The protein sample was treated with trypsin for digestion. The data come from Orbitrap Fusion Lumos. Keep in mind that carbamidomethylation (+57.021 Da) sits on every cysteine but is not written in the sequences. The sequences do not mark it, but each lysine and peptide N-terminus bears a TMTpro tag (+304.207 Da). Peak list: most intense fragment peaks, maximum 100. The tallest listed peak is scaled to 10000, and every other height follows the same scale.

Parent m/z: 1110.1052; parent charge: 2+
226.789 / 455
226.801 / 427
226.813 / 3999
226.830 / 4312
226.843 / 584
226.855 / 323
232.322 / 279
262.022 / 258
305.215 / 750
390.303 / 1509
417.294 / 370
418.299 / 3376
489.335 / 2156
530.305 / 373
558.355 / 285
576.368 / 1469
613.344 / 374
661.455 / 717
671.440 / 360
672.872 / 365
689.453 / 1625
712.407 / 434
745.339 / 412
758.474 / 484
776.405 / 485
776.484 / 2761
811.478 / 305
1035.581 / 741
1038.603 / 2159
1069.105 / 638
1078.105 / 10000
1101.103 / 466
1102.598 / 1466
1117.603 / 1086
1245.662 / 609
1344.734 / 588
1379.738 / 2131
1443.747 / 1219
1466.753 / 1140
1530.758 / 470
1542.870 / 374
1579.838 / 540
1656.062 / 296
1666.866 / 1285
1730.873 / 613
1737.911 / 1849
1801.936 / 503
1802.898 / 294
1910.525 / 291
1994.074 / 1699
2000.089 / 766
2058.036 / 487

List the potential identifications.
IASLSPEDQVVVM[Oxidation]QNLR - 0.99

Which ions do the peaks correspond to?
305.215  tag ion
390.303  a1
418.299  b1
489.335  b2
530.305  y4
558.355  b3-H2O
576.368  b3
613.344  y5-CH4SO
661.455  a4
671.440  b4-H2O
689.453  b4
712.407  y6-CH4SO
758.474  b5-H2O
776.405  y6
776.484  b5
811.478  y7-CH4SO
1038.603  y9-CH4SO
1078.105  p-CH4SO++
1101.103  p-H2O++
1102.598  y9
1117.603  b8
1245.662  b9
1344.734  b10
1466.753  y13-CH4SO
1530.758  y13
1542.870  b12
1579.838  y14-CH4SO
1666.866  y15-CH4SO
1730.873  y15
1737.911  y16-CH4SO

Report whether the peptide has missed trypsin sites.
Missed cleavages: none.

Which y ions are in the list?
y4, y6, y9, y13 and y15.